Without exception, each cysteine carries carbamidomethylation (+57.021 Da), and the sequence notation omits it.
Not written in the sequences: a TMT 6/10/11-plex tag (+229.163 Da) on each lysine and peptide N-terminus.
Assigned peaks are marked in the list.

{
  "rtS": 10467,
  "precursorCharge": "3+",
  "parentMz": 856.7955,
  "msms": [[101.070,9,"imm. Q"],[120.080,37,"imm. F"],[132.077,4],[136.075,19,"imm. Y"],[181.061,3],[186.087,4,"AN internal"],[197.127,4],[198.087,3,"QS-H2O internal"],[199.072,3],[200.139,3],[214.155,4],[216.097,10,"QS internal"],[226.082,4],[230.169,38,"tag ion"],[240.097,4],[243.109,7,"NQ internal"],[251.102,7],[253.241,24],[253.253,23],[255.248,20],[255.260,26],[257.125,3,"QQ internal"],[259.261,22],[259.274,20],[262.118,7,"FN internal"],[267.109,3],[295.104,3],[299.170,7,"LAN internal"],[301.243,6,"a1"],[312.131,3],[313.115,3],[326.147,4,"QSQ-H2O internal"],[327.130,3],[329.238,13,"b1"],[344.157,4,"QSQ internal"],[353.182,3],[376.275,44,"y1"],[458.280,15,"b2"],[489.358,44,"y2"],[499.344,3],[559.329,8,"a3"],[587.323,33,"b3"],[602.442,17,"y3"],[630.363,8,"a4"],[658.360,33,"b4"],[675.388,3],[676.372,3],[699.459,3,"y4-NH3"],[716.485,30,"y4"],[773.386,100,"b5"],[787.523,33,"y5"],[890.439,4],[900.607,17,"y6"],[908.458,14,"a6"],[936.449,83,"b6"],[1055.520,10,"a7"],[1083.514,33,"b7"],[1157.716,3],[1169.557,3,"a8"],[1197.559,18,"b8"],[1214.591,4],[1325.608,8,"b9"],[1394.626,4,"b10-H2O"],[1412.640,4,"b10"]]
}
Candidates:
- VEEAN[Deamidated]YFNQSQQLANLLK (secure)
Elemental formula: C109[13C]8H184N26[15N]2O36
Calculated mass: 2567.3637 Da
Share of listed intensity explained: 78%
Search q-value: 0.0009
Species: Mytilus galloprovincialis
Stretches of unproven order: none

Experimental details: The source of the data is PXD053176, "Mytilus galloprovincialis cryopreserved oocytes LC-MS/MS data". Sample from Mytilus galloprovincialis. Recorded for this sample: material: oocytes; multiplexed conditions: seawater control, DMSO 1.5 M, ethylene glycol 1.5 M, each cryoprotectant with flash freezing or monitored slow freezing; fraction: 5. Enzymatic digestion was performed using trypsin. The instrument was LTQ Orbitrap Elite.